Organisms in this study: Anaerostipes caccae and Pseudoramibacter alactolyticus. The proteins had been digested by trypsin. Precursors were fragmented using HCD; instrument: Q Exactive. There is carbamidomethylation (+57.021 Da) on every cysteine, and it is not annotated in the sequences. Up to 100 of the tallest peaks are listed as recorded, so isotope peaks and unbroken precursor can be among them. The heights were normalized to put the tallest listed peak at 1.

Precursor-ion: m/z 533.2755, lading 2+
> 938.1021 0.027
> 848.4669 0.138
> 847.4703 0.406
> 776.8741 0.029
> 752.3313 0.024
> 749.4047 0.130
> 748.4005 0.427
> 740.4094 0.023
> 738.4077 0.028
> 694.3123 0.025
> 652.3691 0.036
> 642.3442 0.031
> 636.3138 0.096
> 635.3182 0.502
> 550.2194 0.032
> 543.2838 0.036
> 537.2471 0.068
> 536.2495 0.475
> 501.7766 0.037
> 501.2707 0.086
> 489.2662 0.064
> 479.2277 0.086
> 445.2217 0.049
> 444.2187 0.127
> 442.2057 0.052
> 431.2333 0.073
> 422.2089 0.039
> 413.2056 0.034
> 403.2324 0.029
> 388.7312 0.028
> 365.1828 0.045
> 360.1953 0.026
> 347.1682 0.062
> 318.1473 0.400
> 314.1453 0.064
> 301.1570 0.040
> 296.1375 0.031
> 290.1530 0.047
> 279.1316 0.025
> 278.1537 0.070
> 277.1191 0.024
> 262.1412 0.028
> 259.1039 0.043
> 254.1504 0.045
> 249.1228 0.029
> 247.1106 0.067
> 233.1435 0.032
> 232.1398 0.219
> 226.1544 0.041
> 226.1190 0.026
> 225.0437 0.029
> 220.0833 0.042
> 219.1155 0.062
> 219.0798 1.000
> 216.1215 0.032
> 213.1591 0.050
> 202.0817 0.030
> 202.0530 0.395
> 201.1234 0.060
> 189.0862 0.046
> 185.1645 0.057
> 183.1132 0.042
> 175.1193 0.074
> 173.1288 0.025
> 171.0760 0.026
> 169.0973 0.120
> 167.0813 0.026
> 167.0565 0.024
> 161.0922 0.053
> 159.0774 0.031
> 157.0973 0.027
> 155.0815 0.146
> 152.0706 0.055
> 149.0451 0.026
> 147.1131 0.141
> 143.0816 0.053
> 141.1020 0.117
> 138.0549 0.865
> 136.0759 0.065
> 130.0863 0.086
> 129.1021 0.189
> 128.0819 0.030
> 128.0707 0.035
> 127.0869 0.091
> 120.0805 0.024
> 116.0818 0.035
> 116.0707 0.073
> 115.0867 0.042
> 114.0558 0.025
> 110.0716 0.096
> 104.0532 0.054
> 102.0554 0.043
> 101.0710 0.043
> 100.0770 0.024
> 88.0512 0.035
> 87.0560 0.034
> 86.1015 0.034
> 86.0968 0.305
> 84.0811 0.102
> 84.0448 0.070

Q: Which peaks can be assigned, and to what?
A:
y1: 147.1131
y2: 278.1537
y3: 365.1828
y4: 422.2089
y5: 479.2277
y6: 536.2495
y7: 635.3182
y8: 748.4005
y9: 847.4703
b2: 219.0798
b3: 318.1473
b4: 431.2333
y1-H2O: 129.1021
y1-NH3: 130.0863
b2-CH4SO: 155.0815
b3-CH4SO: 254.1504
a3: 290.1530
int VG: 157.0973
int VL-CO: 185.1645
int GGS: 202.0817
int VL: 213.1591
int M(+15.99)V-CO: 219.1155
int M(+15.99)V: 247.1106
int GGGS: 259.1039
int M(+15.99)VL: 360.1953
imm. K-NH3: 84.0811
imm. L/I: 86.0968
imm. M: 104.0532
b2 isotope: 220.0833
y8 isotope: 749.4047
y9 isotope: 848.4669

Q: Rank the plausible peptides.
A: AM(+15.99)VLVGGGSMK
Conf.: 0.99
Alternatives: n/a

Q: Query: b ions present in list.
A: b2, b3 and b4.